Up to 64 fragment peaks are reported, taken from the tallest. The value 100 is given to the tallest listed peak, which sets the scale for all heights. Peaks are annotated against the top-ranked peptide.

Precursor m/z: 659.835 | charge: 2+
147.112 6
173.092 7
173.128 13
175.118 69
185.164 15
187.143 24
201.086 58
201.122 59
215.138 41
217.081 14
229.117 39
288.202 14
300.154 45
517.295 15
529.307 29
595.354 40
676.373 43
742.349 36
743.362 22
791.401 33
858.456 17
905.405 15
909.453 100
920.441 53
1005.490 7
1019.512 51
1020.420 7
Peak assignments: a2 173.092; internal VT-CO 173.128; y1 175.118; b2 201.086; internal VT 201.122; internal VE 229.117; b3 300.154; y5 529.307; y6 676.373; y7 791.401; y8 920.441; y9 1019.512
Putative peptide: EAVVEDFPGVTR (prob. 99%)
Formula: C58H91N15O20
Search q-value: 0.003
Neutral mass: 1317.655 Da

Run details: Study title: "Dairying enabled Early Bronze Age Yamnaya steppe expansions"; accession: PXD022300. Sample details: organism: Homo sapiens; material: dental calculus (ancient). Protease used: trypsin. What were the spectra measured on? Q Exactive HF.